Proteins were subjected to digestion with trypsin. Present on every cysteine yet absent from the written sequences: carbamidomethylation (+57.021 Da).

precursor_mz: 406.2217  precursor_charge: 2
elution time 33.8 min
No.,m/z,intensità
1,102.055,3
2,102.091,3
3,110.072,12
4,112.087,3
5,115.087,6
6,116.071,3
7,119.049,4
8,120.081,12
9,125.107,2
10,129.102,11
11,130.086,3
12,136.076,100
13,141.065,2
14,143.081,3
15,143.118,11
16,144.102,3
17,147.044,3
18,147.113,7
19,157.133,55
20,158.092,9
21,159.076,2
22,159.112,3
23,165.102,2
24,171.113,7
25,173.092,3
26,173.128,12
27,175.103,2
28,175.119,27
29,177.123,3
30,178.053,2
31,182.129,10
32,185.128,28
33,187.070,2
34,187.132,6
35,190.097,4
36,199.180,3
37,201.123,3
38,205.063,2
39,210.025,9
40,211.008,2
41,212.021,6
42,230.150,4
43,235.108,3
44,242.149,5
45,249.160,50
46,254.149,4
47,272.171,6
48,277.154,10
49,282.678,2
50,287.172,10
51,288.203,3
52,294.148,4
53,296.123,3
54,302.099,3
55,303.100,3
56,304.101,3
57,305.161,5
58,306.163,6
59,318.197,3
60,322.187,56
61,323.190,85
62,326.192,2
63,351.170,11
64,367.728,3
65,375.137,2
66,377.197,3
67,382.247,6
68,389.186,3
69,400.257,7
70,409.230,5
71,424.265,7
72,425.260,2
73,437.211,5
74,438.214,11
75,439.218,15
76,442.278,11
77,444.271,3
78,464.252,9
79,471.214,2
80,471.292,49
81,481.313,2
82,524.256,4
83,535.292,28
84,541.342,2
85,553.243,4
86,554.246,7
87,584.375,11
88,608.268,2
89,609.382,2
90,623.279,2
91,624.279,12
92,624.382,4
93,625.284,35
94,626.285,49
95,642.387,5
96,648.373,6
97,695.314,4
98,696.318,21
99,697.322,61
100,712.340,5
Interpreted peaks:
m/z 147.11: y(1) +K
m/z 294.15: y(2) +M(ox)
m/z 351.17: y(3) +G
m/z 464.25: y(4) +L
m/z 535.29: y(5) +A
m/z 648.37: y(6) +L
m/z 277.15: b(2) +YL
m/z 129.10: y(1)-H2O
m/z 130.09: y(1)-NH3
m/z 230.15: y(2)-CH4SO
m/z 287.17: y(3)-CH4SO
m/z 400.26: y(4)-CH4SO
m/z 471.29: y(5)-CH4SO
m/z 584.38: y(6)-CH4SO
m/z 249.16: a(2)
m/z 242.15: internal ALG
m/z 389.19: internal ALGM(ox)
m/z 136.08: imm(Y)
Best hit: YLALGM(ox)K (0.95) / YIALGM(ox)K (0.05)
The I/L forms fit the peaks equally well.
Modifications: oxidation on M6
Theoretical neutral mass: 810.4310 Da
Error: -2.6 ppm
Residues the ladder does not order: none